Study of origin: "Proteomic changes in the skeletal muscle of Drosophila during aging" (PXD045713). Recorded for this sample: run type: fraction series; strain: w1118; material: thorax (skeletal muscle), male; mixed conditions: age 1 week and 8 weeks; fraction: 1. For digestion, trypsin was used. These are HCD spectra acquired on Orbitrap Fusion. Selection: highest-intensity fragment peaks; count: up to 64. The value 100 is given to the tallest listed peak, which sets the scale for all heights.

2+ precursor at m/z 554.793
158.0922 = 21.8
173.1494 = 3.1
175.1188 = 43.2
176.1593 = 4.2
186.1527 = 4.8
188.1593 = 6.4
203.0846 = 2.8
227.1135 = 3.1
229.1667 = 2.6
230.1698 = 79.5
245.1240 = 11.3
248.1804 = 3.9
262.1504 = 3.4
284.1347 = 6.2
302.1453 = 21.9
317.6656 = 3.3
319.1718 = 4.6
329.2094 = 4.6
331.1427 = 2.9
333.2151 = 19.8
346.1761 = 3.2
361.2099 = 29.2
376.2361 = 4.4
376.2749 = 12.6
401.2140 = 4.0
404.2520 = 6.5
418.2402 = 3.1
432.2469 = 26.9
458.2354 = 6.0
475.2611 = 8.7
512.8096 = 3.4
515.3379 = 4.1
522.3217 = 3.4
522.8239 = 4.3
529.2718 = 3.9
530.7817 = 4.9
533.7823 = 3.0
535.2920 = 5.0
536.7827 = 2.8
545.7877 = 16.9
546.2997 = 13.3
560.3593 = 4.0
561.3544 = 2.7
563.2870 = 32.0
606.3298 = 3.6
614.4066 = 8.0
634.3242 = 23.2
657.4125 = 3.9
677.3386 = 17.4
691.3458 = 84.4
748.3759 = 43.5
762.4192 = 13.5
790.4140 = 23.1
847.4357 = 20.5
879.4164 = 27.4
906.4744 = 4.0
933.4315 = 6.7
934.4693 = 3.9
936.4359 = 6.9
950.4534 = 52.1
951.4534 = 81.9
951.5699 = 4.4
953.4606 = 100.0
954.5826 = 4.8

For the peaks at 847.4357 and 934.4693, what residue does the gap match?
The spacing comes out at 87.0336. That corresponds to serine (S), residue mass 87.0320.

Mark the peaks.
y1 = 175.12; y2 = 262.15; y3 = 319.17; y4 = 418.24; y5 = 475.26; y6 = 546.30; y7 = 677.34; y8 = 748.38; b1 = 361.21; b2 = 432.25; b3 = 563.29; b4 = 634.32; b5 = 691.35; b6 = 790.41; b7 = 847.44; b8 = 934.47; y1-NH3 = 158.09; y2-NH3 = 245.12; y3-NH3 = 302.15; y4-NH3 = 401.21; y5-NH3 = 458.24; y6-NH3 = 529.27; a1 = 333.22; a2 = 404.25; a3 = 535.29; a4 = 606.33; a6 = 762.42; a8 = 906.47; precursor-H2O++ = 545.79; internal AM = 203.08; internal AMAG = 331.14; cleaved tag = 230.17

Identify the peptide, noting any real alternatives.
(tmt)-MAMAGVGSR (prob. 99%)

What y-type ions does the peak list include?
y1, y2, y3, y4, y5, y6, y7 and y8.

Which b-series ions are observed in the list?
b1, b2, b3, b4, b5, b6, b7 and b8.